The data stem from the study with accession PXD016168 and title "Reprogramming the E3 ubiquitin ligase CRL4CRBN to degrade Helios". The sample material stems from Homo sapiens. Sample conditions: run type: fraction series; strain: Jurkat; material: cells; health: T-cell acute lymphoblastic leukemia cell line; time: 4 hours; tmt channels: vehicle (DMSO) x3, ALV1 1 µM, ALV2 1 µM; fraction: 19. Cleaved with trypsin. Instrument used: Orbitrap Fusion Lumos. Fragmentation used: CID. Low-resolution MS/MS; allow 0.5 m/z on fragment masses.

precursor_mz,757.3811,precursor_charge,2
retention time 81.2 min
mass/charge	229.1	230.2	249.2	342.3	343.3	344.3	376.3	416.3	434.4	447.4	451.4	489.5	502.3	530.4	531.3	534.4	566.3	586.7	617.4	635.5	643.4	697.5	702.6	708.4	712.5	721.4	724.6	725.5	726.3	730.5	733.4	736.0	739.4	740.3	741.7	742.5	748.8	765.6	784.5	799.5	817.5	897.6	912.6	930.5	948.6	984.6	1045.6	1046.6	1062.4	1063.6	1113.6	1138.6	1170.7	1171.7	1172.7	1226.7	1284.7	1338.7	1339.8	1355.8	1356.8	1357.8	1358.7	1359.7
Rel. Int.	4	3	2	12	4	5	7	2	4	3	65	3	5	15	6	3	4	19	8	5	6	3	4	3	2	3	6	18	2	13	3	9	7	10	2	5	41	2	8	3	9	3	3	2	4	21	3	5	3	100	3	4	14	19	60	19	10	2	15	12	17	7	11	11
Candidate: [+229.1629]-NGESLSMDYIR
Reliability: 99%
Calculated monoisotopic mass: 1512.7445 Da
Mass error: +2.1 ppm
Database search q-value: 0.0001
Protein: Intermembrane lipid transfer protein VPS13A (VPS13A, Q96RL7)
Position in protein: 1911-1921
Species: Homo sapiens
Order not fixed by the main ion series: none
Peaks accounted for:
451.4	y3
566.3	y4
697.5	y5
784.5	y6
897.6	y7
984.6	y8
1113.6	y9
1170.7	y10
344.3	b1
530.4	b3
617.4	b4
730.5	b5
817.5	b6
948.6	b7
1063.6	b8
1226.7	b9
1339.8	b10
434.4	y3-NH3
712.5	b5-H2O
799.5	b6-H2O
930.5	b7-H2O
1045.6	b8-H2O
1046.6	b8-NH3
502.3	a3
702.6	a5
748.8	precursor-H2O^2
531.3	b3 M+1